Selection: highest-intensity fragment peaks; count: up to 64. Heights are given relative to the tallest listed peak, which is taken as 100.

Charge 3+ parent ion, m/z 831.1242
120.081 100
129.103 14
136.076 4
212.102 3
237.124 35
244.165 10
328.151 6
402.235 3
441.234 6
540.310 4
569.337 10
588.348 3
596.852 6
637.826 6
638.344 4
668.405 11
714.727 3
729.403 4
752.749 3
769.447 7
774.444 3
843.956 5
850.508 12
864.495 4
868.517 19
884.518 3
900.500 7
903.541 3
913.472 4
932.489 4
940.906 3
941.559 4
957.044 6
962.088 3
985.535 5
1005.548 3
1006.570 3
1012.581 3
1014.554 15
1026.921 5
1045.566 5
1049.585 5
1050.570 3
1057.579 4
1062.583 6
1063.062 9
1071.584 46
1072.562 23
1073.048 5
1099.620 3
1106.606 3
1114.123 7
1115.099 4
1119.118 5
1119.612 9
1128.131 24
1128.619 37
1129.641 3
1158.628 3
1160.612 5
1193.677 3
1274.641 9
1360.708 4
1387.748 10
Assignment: TPELKVTVPNLVEEHLLDNLFA [secure]
Molecular formula: C114H183N27O35
Precursor error: +5.5 ppm
Share of listed intensity explained: 60%
Cleavages seen: 14 of 21
Precursor neutral mass: 2490.351 Da
Residues the ladder does not order: T1-E3, P9-N10, V12-H15, F21-A22
Peak annotations: 120.08: imm(F) | 212.10: int. PN | 237.12: y2 | 328.15: b3 | 441.23: b4 | 540.31: b10^2+ | 569.34: b5 | 596.85: b11^2+ | 668.41: b6 | 769.45: b7 | 843.96: b15^2+ | 850.51: b8-H2O | 868.52: b8 | 900.50: b16^2+ | 957.04: b17^2+ | 1005.55: b18-H2O^2+ | 1014.55: b18^2+ | 1062.58: b10-NH3 | 1063.06: b19-NH3^2+ | 1071.58: b19^2+ | 1119.12: b20-H2O^2+ | 1119.61: b20-NH3^2+ | 1128.13: b20^2+

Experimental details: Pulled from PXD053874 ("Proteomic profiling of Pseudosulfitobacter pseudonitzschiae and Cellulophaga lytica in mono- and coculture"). The study's record names Cellulophaga lytica and Pseudosulfitobacter pseudonitzschiae. Sample details: material: cells from agar colonies; medium: RMAR agar (1.2% agar). The enzyme used for digestion was trypsin. Instrument: Orbitrap Exploris 480 (fragmentation by HCD).